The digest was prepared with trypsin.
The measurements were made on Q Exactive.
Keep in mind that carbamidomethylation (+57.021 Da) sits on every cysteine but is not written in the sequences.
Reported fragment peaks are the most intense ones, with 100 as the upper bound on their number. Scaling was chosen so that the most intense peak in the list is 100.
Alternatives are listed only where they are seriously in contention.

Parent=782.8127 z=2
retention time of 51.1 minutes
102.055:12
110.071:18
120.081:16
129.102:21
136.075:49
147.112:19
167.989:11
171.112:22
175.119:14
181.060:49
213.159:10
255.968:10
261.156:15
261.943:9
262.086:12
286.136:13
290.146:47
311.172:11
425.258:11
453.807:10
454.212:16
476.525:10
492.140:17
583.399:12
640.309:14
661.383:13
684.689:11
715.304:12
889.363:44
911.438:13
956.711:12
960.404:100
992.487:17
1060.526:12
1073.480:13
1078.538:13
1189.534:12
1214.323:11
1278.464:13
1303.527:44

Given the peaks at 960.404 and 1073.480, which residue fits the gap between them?
Observed 113.076, residue mass 113.084, matched to leucine or isoleucine (L/I).

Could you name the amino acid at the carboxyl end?
That is arginine (R).

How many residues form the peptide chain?
13 residues.

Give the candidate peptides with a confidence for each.
NM[Oxidation]DDIASSYFDDR
Confidence: very strong
Lower-ranked matches: none

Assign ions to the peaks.
immonium F	120.081
immonium Y	136.075
y1	175.119
b2	262.086
y2	290.146
b4	492.140
y5	715.304
y7	889.363
y8	960.404
y9	1073.480

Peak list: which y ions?
y1, y2, y5, y7, y8 and y9.

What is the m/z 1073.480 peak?
The peak at m/z 1073.480 comes from y9, that is, the last 9 residues (IASSYFDDR), charge 1+.

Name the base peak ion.
You are looking at y8 at m/z 960.404, which corresponds to the last 8 residues (ASSYFDDR), charge 1+.